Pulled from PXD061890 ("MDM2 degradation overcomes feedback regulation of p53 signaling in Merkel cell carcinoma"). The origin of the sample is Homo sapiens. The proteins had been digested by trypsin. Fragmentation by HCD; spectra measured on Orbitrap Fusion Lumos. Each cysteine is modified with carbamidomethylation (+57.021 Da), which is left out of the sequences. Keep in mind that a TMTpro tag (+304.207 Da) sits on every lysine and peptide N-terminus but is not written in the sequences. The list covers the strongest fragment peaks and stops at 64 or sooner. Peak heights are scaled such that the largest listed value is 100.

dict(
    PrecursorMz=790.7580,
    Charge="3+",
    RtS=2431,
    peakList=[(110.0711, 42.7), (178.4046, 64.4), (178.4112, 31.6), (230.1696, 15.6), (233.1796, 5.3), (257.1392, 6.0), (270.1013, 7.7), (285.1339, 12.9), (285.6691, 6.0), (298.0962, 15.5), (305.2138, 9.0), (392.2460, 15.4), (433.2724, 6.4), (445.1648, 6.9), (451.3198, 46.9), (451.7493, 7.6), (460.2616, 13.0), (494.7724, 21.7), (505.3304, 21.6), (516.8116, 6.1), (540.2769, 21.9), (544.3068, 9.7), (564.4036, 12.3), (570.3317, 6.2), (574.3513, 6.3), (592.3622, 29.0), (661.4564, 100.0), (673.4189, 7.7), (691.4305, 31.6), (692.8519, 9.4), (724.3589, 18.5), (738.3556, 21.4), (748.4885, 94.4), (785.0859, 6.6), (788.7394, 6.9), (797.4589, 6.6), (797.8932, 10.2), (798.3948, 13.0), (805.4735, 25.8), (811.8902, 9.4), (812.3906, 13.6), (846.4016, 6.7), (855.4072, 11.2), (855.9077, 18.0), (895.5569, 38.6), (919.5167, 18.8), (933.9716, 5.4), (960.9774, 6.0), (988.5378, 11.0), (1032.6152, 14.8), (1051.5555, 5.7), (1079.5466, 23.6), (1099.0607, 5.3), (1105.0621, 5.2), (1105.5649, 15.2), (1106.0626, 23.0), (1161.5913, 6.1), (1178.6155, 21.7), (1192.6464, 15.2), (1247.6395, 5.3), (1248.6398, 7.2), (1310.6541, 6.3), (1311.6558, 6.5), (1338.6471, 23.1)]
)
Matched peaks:
* 451.3198 = y1
* 564.4036 = y2
* 661.4564 = y3
* 748.4885 = y4
* 895.5569 = y5
* 1032.6152 = y6
* 516.8116 = y6^2
* 1192.6464 = y7
* 392.2460 = b1
* 505.3304 = b2
* 592.3622 = b3
* 691.4305 = b4
* 805.4735 = b5
* 919.5167 = b6
* 1079.5466 = b7
* 1178.6155 = b8
* 1338.6471 = b9
* 738.3556 = b10^2
* 811.8902 = b11^2
* 855.4072 = b12^2
* 574.3513 = b3-H2O
* 673.4189 = b4-H2O
* 1161.5913 = b8-NH3
* 846.4016 = b12-H2O^2
* 1051.5555 = a7
* 1310.6541 = a9
* 785.0859 = parent-NH3^3
* 257.1392 = internal-HF-CO
* 270.1013 = internal-CH-CO
* 285.1339 = internal-HF
* 298.0962 = internal-CH
* 445.1648 = internal-CHF
* 110.0711 = Imm-H
* 305.2138 = tag ion
* 812.3906 = b11^2 iso1
* 855.9077 = b12^2 iso1
* 1311.6558 = a9 iso1
Call: SISVNNCVCHFSPLK, near certain, 99%
Theoretical neutral mass: 2369.2481 Da; Precursor mass error: +1.7 ppm; Explained intensity: 68%; Bonds covered: 14 of 14; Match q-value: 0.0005; Organism: Homo sapiens; Stretches of unproven order: none